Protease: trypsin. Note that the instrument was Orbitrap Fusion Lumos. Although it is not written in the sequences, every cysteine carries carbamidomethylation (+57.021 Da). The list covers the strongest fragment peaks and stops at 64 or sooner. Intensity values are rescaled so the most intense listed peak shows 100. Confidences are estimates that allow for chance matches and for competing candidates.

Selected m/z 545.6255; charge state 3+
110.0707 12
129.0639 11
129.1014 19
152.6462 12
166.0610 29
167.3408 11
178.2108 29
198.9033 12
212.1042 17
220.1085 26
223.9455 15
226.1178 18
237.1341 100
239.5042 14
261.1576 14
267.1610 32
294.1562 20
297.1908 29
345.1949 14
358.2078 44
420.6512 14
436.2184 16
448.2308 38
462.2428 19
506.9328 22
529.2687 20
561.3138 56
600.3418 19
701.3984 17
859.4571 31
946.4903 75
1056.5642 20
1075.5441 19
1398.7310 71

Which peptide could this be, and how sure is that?
VHGPGIQSGTTNKPNK
Reliability: secure

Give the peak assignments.
mz,ion
237.1341,b2
946.4903,y9
1398.7310,y14
561.3138,b6
358.2078,y3
448.2308,b5
859.4571,y8
294.1562,b3
529.2687,y10-NH3^2
129.1014,y1-H2O
600.3418,y5
212.1042,internal PN
701.3984,y6
261.1576,y2
345.1949,b7^2
110.0707,imm. H

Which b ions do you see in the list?
b2, b3, b5, b6 and b7.

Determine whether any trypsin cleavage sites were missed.
It has none.

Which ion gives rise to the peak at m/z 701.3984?
Identity of m/z 701.3984: y6 - the last 6 residues (TNKPNK), charge 1+.